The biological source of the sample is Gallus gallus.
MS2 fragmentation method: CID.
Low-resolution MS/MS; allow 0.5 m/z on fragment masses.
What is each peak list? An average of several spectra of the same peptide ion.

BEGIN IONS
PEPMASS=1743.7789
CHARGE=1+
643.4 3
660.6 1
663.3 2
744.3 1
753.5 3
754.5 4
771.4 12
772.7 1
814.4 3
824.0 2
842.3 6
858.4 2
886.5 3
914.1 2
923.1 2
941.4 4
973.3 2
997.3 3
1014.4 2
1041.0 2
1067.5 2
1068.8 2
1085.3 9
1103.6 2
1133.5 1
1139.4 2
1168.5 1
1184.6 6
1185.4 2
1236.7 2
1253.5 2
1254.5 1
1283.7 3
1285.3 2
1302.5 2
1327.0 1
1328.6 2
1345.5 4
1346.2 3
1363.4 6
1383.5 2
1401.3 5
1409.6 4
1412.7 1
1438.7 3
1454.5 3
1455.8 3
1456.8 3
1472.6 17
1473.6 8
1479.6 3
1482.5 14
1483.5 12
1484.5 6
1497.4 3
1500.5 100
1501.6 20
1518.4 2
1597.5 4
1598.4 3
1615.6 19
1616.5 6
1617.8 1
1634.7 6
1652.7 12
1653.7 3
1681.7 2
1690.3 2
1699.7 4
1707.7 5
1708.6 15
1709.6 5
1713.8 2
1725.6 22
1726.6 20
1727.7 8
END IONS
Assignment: SC(+57.02)NVVVAQDC(+57.02)TEHPK
Confidence: very strong, 99%
Other possibilities: none in contention
Mods: carbamidomethylation on C2 and carbamidomethylation on C10
Elemental formula: C70H114N22O26S2
Matched intensity: 42%
Cleavages seen: 2 of 14
Protein: Vitellogenin-1 (VTG1, P87498)
Protein's organism: Gallus gallus
Residues whose order the peaks leave open: S1-V6, A7-H13, P14-K15
Ion assignments:
- y9+, 1085.3
- a13+, 1472.6
- b13-H2O+, 1482.5
- b13-H2O+ isotope, 1483.5
- b13+, 1500.5
- b13+ isotope, 1501.6
- p-H2O+, 1725.6